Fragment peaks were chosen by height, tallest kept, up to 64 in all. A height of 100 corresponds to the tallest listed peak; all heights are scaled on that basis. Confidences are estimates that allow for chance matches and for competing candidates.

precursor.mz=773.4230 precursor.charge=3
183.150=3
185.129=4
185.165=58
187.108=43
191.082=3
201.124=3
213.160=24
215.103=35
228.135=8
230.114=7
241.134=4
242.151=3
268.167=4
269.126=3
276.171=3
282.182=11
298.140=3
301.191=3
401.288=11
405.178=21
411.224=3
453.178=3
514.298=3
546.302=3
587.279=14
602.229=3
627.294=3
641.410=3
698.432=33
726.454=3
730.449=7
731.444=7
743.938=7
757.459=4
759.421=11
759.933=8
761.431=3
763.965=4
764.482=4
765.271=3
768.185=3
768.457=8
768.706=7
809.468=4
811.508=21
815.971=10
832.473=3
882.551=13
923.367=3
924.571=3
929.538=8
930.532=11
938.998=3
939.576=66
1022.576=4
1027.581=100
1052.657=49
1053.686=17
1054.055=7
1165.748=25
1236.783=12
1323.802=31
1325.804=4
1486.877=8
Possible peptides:
1. VIAGTGSDMYSAIIGAIGALRGPK: 0.99
Modifications: none
Theoretical neutral mass: 2317.2464 Da
Intensity explained: 47%
Cleavages seen: 14 of 23
Measured neutral mass: 2317.247 Da
Interpreted peaks: internal IA at 185.129 | a2 at 185.165 | b2 at 213.160 | internal AGT at 230.114 | internal IAG at 242.151 | y3 at 301.191 | internal MYSA at 453.178 | y6 at 641.410 | y7 at 698.432 | y15^2 at 743.938 | y16^2 at 809.468 | y8 at 811.508 | y9 at 882.551 | y19^2 at 938.998 | y10 at 939.576 | y11 at 1052.657 | y12 at 1165.748 | y13 at 1236.783 | y14 at 1323.802 | y15 at 1486.877

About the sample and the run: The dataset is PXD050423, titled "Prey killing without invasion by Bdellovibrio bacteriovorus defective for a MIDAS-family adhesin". Proteolysis: trypsin. Instrument used: Q Exactive. Fragmentation used: HCD.